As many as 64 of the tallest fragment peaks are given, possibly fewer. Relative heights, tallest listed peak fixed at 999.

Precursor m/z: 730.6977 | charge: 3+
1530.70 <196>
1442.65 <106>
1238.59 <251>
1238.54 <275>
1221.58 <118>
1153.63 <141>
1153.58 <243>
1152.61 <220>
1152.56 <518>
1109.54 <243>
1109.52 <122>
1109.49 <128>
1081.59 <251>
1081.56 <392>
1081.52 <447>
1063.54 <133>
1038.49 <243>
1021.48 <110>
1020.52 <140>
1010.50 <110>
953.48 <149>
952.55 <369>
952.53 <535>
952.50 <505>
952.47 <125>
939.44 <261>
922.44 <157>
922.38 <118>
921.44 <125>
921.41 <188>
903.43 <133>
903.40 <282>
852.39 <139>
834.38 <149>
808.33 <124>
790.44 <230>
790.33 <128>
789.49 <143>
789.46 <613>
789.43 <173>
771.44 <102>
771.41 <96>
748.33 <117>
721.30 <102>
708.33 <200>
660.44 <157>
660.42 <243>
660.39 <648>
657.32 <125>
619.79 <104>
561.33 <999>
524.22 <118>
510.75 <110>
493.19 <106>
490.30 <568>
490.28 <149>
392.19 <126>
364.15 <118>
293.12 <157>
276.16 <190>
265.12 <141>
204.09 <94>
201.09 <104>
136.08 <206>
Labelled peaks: 136.08 is imm(Y) | 201.09 is internal AE | 276.16 is y2 | 490.30 is y4 | 510.75 is b11-H2O²⁺ | 561.33 is y5 | 619.79 is b13²⁺ | 660.39 is y6 | 708.33 is b7 | 748.33 is b8-NH3 | 771.44 is y7-H2O | 789.46 is y7 | 834.38 is b9-H2O | 852.39 is b9 | 921.41 is b10-H2O | 939.44 is b10 | 952.50 is y8 | 1010.50 is a11 | 1021.48 is b11-NH3 | 1038.49 is b11 | 1063.54 is y9-H2O | 1081.56 is y9 | 1109.52 is b12 | 1152.61 is y10 | 1238.59 is b13 | 1530.70 is b15
ID: ISAHNNAGSSVAEYEVATLTR (confidence 0.99)
Elemental formula: C92H148N28O34
Calculated mass: 2189.0713 Da
Matched intensity: 49%
Backbone bonds with an ion: 11 of 20
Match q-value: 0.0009
Neutral mass: 2189.071 Da
Order not shown by the fragments: I1-A7, G8-S9, T18-L19, T20-R21

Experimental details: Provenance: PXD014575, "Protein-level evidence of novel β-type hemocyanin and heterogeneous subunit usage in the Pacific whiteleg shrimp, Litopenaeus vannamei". Species of origin: Penaeus vannamei. Sample conditions: material: hemolymph. Cleaved with trypsin. Acquisition instrument: TripleTOF 5600.